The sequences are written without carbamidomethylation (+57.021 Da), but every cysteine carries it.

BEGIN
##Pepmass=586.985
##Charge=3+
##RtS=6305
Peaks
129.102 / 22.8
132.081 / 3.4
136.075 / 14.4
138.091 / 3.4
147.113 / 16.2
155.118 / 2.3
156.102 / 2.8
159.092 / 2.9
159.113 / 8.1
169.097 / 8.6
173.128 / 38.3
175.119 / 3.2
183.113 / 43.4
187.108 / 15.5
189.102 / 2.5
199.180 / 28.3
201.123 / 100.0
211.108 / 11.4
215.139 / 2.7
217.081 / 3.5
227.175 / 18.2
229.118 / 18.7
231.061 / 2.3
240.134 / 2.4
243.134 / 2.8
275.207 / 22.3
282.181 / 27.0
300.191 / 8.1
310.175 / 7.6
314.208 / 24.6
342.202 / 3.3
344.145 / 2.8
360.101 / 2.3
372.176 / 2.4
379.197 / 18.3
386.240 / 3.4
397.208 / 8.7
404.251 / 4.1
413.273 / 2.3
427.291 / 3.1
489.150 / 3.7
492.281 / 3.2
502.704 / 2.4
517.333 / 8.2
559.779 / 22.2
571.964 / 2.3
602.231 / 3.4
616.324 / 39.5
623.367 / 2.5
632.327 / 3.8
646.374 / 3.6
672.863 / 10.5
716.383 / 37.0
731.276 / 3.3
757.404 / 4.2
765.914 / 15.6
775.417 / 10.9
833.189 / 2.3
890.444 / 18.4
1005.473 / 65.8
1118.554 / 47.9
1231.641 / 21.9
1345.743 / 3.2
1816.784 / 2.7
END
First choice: EVVSLLLDDEELEKK [very high]
Theoretical neutral mass: 1757.9299 Da
Share of listed intensity explained: 77%
Bonds covered: 13 of 14
From protein: Chromatin-remodeling ATPase INO80 (INO80, Q9ULG1)
Position in protein: 1263-1277
Organism: Homo sapiens
Observed mass: 1757.933 Da
Order taken from the database: E1-V2
Fragment ions:
147.113	y1
275.207	y2
404.251	y3
517.333	y4
646.374	y5
775.417	y6
890.444	y7
1005.473	y8
1118.554	y9
559.779	y9^2
1231.641	y10
616.324	y10^2
672.863	y11^2
716.383	y12^2
765.914	y13^2
229.118	b2
129.102	y1-H2O
386.240	y3-H2O
757.404	y6-H2O
211.108	b2-H2O
310.175	b3-H2O
397.208	b4-H2O
623.367	b6-H2O
201.123	a2
300.191	a3
159.113	internal-VS-CO
169.097	internal-VS-H2O
187.108	internal-VS
199.180	internal-LL-CO
215.139	internal-EL-CO
227.175	internal-LL
231.061	internal-DD
243.134	internal-EL
314.208	internal-SLL
342.202	internal-LLD
344.145	internal-LDD
360.101	internal-DDE
372.176	internal-EEL
413.273	internal-VSLL
427.291	internal-SLLL

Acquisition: Taxonomy: Homo sapiens. The protease used was trypsin. MS/MS fragmentation: HCD.